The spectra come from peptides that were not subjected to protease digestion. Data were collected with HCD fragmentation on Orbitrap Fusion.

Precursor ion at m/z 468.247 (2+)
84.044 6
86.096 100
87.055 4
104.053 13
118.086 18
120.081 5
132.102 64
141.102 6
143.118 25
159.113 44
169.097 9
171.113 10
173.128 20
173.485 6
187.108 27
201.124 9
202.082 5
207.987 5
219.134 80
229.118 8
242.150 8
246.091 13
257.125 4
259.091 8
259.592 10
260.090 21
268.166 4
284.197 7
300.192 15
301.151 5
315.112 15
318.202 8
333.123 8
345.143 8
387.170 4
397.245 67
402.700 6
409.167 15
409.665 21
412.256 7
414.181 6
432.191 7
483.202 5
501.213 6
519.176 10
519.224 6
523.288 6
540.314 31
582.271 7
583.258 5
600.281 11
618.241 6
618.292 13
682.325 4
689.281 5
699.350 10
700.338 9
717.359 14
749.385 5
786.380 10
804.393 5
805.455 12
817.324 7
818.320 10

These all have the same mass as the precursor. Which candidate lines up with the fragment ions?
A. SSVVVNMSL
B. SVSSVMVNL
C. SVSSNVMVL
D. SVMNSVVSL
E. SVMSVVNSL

The answer is D. b and y ions matched to peaks: 4 for A, 4 for B, 4 for C, 10 for D and 6 for E.

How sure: 0.99
Peak labels:
m/z 86.096: L/I immonium
m/z 87.055: N immonium
m/z 104.053: M immonium
m/z 132.102: y1
m/z 159.113: a2
m/z 169.097: b2-H2O
m/z 187.108: b2
m/z 201.124: y2-H2O
m/z 202.082: internal NS
m/z 219.134: y2
m/z 246.091: internal MN
m/z 300.192: y3-H2O
m/z 301.151: internal NSV
m/z 315.112: internal MNS-H2O
m/z 318.202: y3
m/z 333.123: internal MNS
m/z 414.181: b4-H2O
m/z 432.191: b4
m/z 501.213: b5-H2O
m/z 519.224: b5
m/z 600.281: b6-H2O
m/z 618.292: b6
m/z 699.350: b7-H2O
m/z 700.338: b7-NH3
m/z 717.359: b7
m/z 749.385: y7
m/z 786.380: b8-H2O
m/z 804.393: b8
Probably co-isolated: GLLQQPPAL (2+, m/z 468.78): b2 171.113, b3 284.197, y4 397.245, b4 412.256, b5 540.314, b8 805.455